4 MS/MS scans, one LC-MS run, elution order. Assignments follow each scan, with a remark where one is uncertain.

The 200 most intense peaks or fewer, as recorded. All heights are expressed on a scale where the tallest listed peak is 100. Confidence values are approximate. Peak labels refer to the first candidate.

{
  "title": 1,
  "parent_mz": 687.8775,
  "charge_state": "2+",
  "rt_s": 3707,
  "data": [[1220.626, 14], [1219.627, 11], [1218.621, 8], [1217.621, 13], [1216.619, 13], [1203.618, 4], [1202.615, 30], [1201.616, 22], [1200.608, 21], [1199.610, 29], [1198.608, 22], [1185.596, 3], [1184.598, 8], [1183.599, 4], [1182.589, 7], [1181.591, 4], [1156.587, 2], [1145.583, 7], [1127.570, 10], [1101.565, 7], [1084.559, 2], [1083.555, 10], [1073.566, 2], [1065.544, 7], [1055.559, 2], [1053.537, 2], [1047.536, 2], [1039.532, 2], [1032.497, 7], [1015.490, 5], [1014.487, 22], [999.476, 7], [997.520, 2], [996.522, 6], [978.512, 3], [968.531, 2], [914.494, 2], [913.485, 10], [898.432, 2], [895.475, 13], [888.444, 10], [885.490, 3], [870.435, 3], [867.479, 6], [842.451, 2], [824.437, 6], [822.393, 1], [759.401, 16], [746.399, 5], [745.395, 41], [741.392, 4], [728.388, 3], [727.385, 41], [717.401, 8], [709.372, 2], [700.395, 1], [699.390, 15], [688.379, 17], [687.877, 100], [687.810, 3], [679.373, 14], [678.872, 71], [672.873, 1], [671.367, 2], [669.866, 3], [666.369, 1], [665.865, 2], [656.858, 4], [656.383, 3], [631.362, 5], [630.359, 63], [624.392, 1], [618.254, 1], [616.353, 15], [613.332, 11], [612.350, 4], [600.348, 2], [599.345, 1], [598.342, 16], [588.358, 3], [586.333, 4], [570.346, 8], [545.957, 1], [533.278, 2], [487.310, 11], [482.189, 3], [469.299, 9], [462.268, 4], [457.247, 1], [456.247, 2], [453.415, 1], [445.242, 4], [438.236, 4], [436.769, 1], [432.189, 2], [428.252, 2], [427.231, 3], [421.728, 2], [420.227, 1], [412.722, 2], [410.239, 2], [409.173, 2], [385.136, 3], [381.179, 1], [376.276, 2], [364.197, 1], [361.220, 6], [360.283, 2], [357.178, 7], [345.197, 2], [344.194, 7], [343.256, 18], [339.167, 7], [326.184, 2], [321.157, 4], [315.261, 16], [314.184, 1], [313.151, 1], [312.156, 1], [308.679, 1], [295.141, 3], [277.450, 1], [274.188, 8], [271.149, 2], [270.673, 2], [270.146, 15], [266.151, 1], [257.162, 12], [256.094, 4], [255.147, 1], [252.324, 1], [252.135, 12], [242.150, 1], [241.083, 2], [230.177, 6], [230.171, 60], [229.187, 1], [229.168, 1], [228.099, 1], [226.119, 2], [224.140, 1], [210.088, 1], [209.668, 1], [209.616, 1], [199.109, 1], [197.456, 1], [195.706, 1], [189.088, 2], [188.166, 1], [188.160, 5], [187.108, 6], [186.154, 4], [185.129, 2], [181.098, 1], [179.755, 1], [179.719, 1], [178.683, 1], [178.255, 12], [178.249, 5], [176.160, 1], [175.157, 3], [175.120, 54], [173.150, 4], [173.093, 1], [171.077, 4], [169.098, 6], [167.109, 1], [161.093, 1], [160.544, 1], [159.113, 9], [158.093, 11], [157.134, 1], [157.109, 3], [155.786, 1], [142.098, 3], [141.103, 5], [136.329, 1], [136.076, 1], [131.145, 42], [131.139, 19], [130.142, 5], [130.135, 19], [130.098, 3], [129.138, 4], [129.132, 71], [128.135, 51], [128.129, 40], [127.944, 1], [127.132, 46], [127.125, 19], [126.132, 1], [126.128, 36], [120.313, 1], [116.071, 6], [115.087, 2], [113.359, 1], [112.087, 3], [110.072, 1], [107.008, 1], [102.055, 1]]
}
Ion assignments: nothing assigned
Peptide: unknown

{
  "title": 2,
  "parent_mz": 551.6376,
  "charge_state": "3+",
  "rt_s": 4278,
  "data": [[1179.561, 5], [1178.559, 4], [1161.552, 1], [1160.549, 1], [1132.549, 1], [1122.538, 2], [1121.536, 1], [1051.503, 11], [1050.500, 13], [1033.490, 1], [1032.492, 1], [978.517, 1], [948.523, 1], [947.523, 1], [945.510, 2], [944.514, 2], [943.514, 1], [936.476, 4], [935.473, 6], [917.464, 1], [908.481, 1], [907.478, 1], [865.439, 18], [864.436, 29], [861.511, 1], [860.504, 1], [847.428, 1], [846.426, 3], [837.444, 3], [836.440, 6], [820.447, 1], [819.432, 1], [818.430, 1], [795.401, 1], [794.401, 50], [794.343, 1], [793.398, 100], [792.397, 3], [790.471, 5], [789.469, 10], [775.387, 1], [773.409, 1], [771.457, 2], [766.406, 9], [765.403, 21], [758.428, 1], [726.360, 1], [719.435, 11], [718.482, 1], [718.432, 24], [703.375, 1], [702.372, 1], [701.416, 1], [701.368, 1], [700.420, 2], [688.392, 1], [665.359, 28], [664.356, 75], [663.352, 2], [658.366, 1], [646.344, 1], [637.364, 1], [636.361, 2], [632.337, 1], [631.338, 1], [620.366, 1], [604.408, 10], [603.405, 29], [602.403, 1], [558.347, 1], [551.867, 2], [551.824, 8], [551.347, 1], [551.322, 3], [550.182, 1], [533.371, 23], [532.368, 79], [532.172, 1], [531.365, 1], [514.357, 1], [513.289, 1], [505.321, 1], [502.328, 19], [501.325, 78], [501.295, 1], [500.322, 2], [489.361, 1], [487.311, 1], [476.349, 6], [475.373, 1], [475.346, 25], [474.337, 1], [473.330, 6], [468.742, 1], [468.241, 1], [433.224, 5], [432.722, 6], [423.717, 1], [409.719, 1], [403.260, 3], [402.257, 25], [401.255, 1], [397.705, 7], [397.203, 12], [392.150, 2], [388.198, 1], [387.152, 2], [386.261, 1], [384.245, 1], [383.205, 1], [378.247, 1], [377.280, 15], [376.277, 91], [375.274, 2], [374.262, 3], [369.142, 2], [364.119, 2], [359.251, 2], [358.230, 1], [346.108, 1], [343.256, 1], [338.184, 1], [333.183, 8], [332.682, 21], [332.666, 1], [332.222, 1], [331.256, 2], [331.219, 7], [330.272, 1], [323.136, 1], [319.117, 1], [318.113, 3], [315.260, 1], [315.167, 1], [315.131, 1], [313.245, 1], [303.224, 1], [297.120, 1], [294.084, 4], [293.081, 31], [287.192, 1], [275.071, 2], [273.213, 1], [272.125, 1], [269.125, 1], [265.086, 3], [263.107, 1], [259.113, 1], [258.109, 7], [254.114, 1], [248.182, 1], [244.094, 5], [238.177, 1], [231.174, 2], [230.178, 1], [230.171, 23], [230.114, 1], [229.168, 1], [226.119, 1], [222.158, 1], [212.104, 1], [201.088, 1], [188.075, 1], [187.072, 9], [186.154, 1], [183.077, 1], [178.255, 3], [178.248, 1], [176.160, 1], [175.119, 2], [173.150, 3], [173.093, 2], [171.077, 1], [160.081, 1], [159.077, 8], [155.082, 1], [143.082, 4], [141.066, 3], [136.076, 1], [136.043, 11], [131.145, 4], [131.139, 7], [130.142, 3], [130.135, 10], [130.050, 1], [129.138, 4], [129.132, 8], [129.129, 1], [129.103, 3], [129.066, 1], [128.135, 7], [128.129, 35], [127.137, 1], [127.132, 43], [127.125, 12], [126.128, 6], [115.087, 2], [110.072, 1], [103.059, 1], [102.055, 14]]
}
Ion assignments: y1 +K[TMT6plex] 376.277, y2 +V 475.346, y2++ 238.177, y3 +G 532.368, y4 +A 603.405, y5 +D 718.432, y6 +A 789.469, y7 +A 860.504, b1 +[TMT6plex]-T 331.219, b2 +A 402.257, b3 +V 501.325, b4 +M[Dioxidation] 664.356, b5 +E 793.398, b6 +A 864.436, b7 +A 935.473, b8 +D 1050.500, b9 +A 1121.536, b10 +G 1178.559, y1-NH3 359.251, y3-H2O 514.357, y5-H2O 700.420, y6-H2O 771.457, b2-H2O 384.245, b4-H2O 646.344, b5-H2O 775.387, b6-H2O 846.426, b7-H2O 917.464, b8-H2O 1032.492, b10-H2O 1160.549, a1 303.224, a2 374.262, a3 473.330, a4 636.361, a5 765.403, a6 836.440, a7 907.478, internal-AA-CO 115.087, internal-AG 129.066, internal-AA 143.082, internal-AD-CO 159.077, internal-EA-CO 173.093, internal-EA-H2O 183.077, internal-AD 187.072, internal-EA 201.088, internal-DAG 244.094, internal-EAA-H2O 254.114, internal-AAD 258.109, internal-VM[Dioxidation] 263.107, internal-M[Dioxidation]E-CO 265.086, internal-EAA 272.125, internal-M[Dioxidation]E-H2O 275.071, internal-M[Dioxidation]E 293.081, internal-ADAG 315.131, internal-M[Dioxidation]EA-H2O 346.108, internal-M[Dioxidation]EA 364.119, internal-EAAD 387.152, internal-VM[Dioxidation]E 392.150, immonium E 102.055, cleaved tag 230.171, tag reporter 126.128, tag reporter 127.125, tag reporter 127.132, tag reporter 127.137, tag reporter 128.129, tag reporter 128.135, tag reporter 129.129, tag reporter 129.132, tag reporter 129.138, tag reporter 130.135, tag reporter 130.142, tag reporter 131.139, tag reporter 131.145, immonium E isotope 103.059, internal-AD-CO isotope 160.081, internal-AD isotope 188.075, cleaved tag isotope 231.174, internal-AAD isotope 259.113, internal-M[Dioxidation]E isotope 294.084, b1 isotope 332.222, y1 isotope 377.280, b2 isotope 403.260, a3 isotope 474.337, y2 isotope 476.349, b3 isotope 502.328, y3 isotope 533.371, y4 isotope 604.408, a4 isotope 637.364, b4 isotope 665.359, y5 isotope 719.435, a5 isotope 766.406, y6 isotope 790.471, b5 isotope 794.401, b5 2nd isotope 795.401, a6 isotope 837.444, b6-H2O isotope 847.428, y7 isotope 861.511, b6 isotope 865.439, a7 isotope 908.481, b7 isotope 936.476, b8-H2O isotope 1033.490, b8 isotope 1051.503, b9 isotope 1122.538, b10-H2O isotope 1161.552, b10 isotope 1179.561
Peptide: [TMT6plex]-TAVM[Dioxidation]EAADAGVK[TMT6plex], probability 0.90
Precursor error: +3.2 ppm; Share of listed intensity explained: 87%

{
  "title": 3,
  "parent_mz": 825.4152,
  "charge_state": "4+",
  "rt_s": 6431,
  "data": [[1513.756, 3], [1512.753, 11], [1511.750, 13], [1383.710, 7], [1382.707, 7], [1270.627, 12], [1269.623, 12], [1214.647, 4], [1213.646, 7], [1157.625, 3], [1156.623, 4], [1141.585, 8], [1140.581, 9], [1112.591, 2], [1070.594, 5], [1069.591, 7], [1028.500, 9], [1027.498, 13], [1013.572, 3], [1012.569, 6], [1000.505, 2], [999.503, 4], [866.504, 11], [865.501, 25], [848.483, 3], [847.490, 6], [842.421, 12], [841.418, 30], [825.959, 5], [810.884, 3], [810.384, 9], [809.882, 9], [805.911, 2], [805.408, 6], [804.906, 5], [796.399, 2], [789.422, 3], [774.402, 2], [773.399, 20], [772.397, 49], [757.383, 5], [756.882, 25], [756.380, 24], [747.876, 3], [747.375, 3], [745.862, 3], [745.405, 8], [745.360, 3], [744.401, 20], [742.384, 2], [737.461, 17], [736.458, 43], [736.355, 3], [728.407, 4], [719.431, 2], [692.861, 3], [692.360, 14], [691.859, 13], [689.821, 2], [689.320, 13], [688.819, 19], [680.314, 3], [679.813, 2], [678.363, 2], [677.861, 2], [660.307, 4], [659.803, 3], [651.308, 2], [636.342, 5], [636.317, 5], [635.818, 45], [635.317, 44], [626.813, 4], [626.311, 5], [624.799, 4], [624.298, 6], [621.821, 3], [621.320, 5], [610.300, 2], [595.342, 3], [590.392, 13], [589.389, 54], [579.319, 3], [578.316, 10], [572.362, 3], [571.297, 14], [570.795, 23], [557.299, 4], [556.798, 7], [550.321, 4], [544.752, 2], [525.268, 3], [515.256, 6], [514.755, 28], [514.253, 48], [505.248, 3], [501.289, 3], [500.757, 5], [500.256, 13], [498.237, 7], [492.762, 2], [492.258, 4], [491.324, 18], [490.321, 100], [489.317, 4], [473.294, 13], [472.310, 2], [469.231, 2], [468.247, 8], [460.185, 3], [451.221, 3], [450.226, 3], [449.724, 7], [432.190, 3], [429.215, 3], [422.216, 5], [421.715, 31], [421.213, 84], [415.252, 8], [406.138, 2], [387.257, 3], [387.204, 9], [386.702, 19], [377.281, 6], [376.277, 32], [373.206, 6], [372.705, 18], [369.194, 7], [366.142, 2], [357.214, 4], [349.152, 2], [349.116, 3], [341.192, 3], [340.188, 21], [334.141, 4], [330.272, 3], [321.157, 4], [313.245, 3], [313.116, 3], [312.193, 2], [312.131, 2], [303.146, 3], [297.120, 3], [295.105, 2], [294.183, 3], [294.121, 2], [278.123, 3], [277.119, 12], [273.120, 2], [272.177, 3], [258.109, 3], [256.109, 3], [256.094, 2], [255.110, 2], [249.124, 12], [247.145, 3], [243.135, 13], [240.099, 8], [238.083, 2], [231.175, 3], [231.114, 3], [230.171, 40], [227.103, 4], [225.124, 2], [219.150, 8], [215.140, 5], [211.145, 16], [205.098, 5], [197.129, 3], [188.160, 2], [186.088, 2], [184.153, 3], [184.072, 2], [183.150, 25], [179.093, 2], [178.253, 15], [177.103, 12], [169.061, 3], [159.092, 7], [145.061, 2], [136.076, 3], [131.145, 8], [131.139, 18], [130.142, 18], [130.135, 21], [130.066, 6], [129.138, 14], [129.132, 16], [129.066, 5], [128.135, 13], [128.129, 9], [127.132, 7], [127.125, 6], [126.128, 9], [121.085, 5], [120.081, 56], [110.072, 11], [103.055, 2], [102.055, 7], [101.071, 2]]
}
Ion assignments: y1 +K[TMT6plex] 376.277, y2 +N 490.321, y3 +V 589.389, y4 +F 736.458, y5 +E 865.501, y6 +F 1012.569, y7 +G 1069.591, y8 +S 1156.623, y9 +G 1213.646, b2 +[TMT6plex]-GQ 415.252, b3 +Y 578.316, b5 +GH 772.397, b5++ 386.702, b8++ +C[Carbamidomethyl]W[Oxidation]I 624.298, b9++ +E 688.819, b10++ +I 745.360, b11++ +E 809.882, y2-H2O 472.310, y2-NH3 473.294, y3-NH3 572.362, y4-NH3 719.431, y5-H2O 847.490, b9-H2O++ 679.813, b10-H2O++ 736.355, a2 387.257, a3 550.321, a5 744.401, internal-QGS-H2O 255.110, internal-QGS 273.120, internal-GFE 334.141, internal-IEP 340.188, internal-QYG 349.152, internal-PLEQ 468.247, internal-EIEP 469.231, internal-PLEQG 525.268, immonium Q 101.071, immonium E 102.055, immonium H 110.072, immonium F 120.081, immonium Y 136.076, immonium W 159.092, cleaved tag 230.171, tag reporter 126.128, tag reporter 127.125, tag reporter 127.132, tag reporter 128.129, tag reporter 128.135, tag reporter 129.132, tag reporter 129.138, tag reporter 130.135, tag reporter 130.142, tag reporter 131.139, tag reporter 131.145, immonium F isotope 121.085, cleaved tag isotope 231.175, internal-IEP isotope 341.192, y1 isotope 377.281, b5++ isotope 387.204, y2 isotope 491.324, b3 isotope 579.319, y3 isotope 590.392, b8++ isotope 624.799, b9-H2O++ isotope 680.314, b9++ isotope 689.320, b9++ 2nd isotope 689.821, y4 isotope 737.461, a5 isotope 745.405, b10++ isotope 745.862, b5 isotope 773.399, b5 2nd isotope 774.402, b11++ isotope 810.384, b11++ 2nd isotope 810.884, y5 isotope 866.504, y6 isotope 1013.572, y7 isotope 1070.594, y8 isotope 1157.625, y9 isotope 1214.647
Peptide: [TMT6plex]-GQYGHC[Carbamidomethyl]W[Oxidation]IEIEPLEQGSGFEFVNK[TMT6plex], probability 0.75; else another sequence or form, probability 0.25

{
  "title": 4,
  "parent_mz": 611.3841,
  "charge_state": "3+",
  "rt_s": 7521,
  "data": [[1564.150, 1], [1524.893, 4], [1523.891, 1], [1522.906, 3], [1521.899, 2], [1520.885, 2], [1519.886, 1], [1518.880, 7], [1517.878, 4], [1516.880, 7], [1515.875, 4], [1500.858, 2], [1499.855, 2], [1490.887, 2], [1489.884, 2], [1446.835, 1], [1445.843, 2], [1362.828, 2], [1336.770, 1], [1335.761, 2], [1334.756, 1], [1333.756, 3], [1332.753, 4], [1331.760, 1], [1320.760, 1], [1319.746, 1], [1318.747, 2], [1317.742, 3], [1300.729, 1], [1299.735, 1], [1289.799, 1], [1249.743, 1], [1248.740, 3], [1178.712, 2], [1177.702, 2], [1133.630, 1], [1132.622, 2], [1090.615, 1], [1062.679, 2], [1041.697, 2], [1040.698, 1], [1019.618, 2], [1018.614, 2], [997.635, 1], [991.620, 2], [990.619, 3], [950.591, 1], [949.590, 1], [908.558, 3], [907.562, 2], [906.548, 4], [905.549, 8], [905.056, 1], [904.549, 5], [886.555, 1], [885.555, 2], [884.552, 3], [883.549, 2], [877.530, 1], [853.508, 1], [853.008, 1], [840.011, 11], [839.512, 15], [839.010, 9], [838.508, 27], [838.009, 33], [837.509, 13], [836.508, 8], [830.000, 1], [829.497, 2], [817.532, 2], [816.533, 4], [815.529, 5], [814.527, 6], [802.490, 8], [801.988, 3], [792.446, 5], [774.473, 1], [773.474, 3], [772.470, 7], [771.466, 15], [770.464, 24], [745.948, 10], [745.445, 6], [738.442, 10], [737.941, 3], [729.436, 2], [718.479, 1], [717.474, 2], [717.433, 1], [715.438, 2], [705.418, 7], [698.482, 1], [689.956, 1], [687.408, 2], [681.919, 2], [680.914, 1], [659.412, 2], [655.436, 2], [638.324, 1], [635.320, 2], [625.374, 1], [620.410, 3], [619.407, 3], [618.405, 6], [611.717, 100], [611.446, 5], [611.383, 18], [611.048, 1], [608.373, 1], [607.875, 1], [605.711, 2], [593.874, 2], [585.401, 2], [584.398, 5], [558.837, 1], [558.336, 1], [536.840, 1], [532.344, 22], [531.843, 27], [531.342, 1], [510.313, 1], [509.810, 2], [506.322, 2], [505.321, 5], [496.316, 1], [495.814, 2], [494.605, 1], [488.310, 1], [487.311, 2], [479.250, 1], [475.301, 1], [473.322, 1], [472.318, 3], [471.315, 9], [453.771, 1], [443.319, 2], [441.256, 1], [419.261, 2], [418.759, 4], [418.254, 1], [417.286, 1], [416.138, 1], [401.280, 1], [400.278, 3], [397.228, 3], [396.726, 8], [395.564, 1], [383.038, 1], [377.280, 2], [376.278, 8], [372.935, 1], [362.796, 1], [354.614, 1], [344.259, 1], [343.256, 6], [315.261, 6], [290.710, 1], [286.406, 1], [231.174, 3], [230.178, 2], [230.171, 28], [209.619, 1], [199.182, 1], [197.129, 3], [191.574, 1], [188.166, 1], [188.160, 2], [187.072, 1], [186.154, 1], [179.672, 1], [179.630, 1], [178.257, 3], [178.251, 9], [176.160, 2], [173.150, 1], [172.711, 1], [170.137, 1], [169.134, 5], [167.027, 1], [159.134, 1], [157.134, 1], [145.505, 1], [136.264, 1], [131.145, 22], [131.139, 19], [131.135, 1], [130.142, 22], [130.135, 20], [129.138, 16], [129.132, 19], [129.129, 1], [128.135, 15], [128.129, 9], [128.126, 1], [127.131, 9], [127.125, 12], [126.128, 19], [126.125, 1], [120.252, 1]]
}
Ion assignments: nothing assigned
Peptide: no confident match

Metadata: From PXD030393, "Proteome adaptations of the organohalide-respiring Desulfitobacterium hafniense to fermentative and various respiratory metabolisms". Taxon: Desulfitobacterium hafniense DCB-2. The proteins underwent trypsin digestion. Spectra from Orbitrap Fusion Lumos, fragmentation method HCD.